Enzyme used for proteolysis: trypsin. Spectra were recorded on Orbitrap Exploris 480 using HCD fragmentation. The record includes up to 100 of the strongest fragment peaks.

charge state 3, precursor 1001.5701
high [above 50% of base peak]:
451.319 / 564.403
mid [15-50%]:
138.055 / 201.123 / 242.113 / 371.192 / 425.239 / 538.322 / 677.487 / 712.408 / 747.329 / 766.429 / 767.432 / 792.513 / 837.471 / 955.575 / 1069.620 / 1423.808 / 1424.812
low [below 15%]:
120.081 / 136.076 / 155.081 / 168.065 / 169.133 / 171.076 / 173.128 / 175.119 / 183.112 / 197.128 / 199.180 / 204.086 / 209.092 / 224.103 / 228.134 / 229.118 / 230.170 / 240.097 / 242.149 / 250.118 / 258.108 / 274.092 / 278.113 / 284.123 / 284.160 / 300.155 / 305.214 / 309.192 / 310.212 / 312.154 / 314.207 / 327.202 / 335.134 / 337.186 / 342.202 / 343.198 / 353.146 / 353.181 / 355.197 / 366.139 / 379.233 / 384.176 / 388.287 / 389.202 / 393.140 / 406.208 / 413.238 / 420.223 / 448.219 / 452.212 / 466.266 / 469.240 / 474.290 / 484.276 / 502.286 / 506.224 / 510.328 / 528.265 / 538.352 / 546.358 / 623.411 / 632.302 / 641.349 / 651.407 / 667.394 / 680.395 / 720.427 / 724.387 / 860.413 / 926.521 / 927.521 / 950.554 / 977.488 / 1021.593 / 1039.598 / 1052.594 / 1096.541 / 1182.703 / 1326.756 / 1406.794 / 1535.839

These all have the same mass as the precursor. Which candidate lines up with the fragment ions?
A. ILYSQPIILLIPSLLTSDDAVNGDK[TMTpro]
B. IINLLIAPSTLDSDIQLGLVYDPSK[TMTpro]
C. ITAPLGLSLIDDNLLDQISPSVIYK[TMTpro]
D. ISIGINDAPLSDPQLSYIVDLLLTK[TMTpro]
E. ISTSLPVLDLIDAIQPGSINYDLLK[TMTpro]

E, that is, ISTSLPVLDLIDAIQPGSINYDLLK[TMTpro]. How many b and y ions does each candidate match? 1 for A, 4 for B, 1 for C, 3 for D and 15 for E.

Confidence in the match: secure, 99%
Peaks accounted for:
immonium Y 136.076
internal-PG 155.081
internal-PV-CO 169.133
a2 173.128
b2-H2O 183.112
internal-PV 197.128
b2 201.123
internal-PGS-H2O 224.103
internal-IN 228.134
internal-LD 229.118
internal-PGS 242.113
internal-IQ 242.149
internal-NY-CO 250.118
internal-NY 278.113
b3-H2O 284.160
internal-IDA 300.155
intact tag 305.214
internal-LPV 310.212
internal-LDL 342.202
internal-PGSI 355.197
b4-H2O 371.192
b4 389.202
internal-NYD 393.140
internal-LIDA 413.238
internal-PVLD 425.239
y1 451.319
internal-PGSIN 469.240
a5 474.290
b5-H2O 484.276
b5 502.286
internal-INYD 506.224
internal-PVLDL 538.322
y2 564.403
internal-PGSINY 632.302
internal-PVLDLI 651.407
y3 677.487
b7-H2O 680.395
y10²⁺ 712.408
y11-H2O²⁺ 767.432
y4 792.513
b9 926.521
b9 M+1 927.521
y5 955.575
b10-H2O 1021.593
b10 1039.598
y6-NH3 1052.594
y6 1069.620
y7 1182.703
y9 1326.756
y10-NH3 1406.794
y10 1423.808
y10 M+1 1424.812